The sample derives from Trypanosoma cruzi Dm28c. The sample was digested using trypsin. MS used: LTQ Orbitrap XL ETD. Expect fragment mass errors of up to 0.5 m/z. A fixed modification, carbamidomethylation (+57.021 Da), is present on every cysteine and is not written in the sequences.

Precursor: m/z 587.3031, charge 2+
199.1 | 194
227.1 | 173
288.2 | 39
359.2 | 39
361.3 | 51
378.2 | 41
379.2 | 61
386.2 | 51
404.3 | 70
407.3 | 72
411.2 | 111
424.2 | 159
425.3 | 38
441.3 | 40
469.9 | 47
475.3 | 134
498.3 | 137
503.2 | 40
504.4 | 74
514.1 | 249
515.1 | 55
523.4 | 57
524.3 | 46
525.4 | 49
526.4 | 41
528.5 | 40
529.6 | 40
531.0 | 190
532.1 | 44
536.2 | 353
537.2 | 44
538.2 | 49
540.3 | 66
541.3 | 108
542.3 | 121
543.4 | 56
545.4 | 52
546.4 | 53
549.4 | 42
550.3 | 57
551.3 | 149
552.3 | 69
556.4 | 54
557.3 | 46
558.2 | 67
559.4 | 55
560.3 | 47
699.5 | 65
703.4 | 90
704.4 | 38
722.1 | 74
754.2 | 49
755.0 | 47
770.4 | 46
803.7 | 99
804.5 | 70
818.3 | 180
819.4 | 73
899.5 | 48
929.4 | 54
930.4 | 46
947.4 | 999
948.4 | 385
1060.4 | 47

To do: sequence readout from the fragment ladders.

For precursor m/z 587.3031 and charge 2+: neutral mass 1172.592 Da.

y series (read from the C-terminus; start 19.018, water plus a proton):
y? 404.3: +385.3 = an unread stretch
y? 475.3: +71.0 = A
y? 703.4: +228.1 = tentatively D + L/I, or E + V, or M + P, or N + N, order unknown
y? 818.3: +114.9 = D
y? 947.4: +129.1 = E
y? 1060.4: +113.0 = L/I
Subtracting the last y ion from MH+: 113.2 = L/I

Start at 1.007 (a proton) and follow the b series from the N-terminus:
b2 227.1: +226.1 = tentatively E + P, or L/I + L/I, order unknown
b? 699.5: +472.4 = an unread stretch
b? 770.4: +70.9 = A
b? 899.5: +129.1 = E
Gap between the last b ion and the whole peptide (MH+, less water): 256.1 = tentatively K/Q + K/Q

Sequence with mass gaps: LLED[228.1 Da]AE[256.1 Da]. Any L could be I.

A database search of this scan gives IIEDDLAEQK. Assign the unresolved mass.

The gap of 228.1 is DL, calculated 228.111.
The gap of 256.1 is QK, calculated 256.154.
Its calculated mass is 1172.592 Da, and the precursor gives 1172.592.

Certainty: 0.99
Interpreted peaks: 199.1 is a2 | 227.1 is b2 | 386.2 is y3-H2O | 404.3 is y3 | 475.3 is y4 | 531.0 is y9^2+ | 558.2 is a5 | 699.5 is b6 | 703.4 is y6 | 704.4 is y6 iso1 | 770.4 is b7 | 818.3 is y7 | 819.4 is y7 iso1 | 899.5 is b8 | 929.4 is y8-H2O | 947.4 is y8 | 948.4 is y8 iso1 | 1060.4 is y9